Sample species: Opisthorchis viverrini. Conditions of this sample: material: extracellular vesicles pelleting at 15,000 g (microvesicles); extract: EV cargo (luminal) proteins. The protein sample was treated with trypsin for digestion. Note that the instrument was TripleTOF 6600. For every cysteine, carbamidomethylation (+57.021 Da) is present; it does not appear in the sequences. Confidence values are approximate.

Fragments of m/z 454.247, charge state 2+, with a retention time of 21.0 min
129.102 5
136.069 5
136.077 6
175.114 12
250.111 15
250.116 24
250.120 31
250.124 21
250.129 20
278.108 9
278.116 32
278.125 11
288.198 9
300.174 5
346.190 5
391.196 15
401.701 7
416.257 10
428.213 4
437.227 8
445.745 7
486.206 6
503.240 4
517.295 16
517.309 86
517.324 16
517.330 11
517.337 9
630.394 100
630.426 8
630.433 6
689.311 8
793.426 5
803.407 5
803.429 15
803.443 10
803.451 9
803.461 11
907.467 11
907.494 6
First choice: NYITQLR [80%]; something unlisted [20%]
Peak annotations: 136.077 immonium Y, 250.120 a2, 278.116 b2, 288.198 y2, 391.196 b3, 416.257 y3, 445.745 prec-NH3++, 517.309 y4, 630.394 y5, 907.494 prec